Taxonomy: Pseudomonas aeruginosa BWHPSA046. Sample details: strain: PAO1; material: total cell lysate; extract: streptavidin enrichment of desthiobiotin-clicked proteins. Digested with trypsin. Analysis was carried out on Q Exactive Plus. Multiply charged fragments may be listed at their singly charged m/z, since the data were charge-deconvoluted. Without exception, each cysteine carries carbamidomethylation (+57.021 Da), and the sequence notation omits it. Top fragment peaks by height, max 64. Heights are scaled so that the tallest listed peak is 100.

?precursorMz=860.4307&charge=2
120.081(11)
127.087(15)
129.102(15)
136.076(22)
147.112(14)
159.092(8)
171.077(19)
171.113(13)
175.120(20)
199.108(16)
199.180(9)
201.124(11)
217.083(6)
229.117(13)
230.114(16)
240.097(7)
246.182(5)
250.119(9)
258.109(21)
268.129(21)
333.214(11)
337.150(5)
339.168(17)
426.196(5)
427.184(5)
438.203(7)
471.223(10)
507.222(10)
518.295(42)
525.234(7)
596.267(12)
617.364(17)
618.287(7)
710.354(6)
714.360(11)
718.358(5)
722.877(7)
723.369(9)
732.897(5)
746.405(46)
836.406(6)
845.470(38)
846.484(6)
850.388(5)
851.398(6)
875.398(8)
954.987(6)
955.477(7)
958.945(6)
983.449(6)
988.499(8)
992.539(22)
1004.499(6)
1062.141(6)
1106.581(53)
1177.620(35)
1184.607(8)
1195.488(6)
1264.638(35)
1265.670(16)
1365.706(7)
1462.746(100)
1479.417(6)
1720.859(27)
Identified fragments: imm(F) (120.081) | y1-H2O (129.102) | y1 (147.112) | b2 (171.077) | internal PT-CO (171.113) | internal PT (199.108) | internal VE-CO (201.124) | internal VE (229.117) | a3 (230.114) | b3-H2O (240.097) | y2 (246.182) | b3 (258.109) | y3 (333.214) | b4-H2O (337.150) | b5-H2O (438.203) | internal PTSAN (471.223) | y5 (518.295) | b6-H2O (525.234) | b7-H2O (596.267) | y6 (617.364) | internal PTSANF (618.287) | y14-H2O^2+ (722.877) | y14-NH3^2+ (723.369) | y7 (746.405) | y8 (845.470) | b9 (875.398) | y9 (992.539) | y10 (1106.581) | y11 (1177.620) | y12 (1264.638) | y13 (1365.706) | y14 (1462.746)
Match: (fo)-AASPTSANFVEVGQSVK, leaning, 75% / AAS(fo)PTSANFVEVGQSVK, doubtful, 5% / another sequence or form, doubtful, 20%
The site of the modification is ambiguous.
Measured neutral mass: 1718.847 Da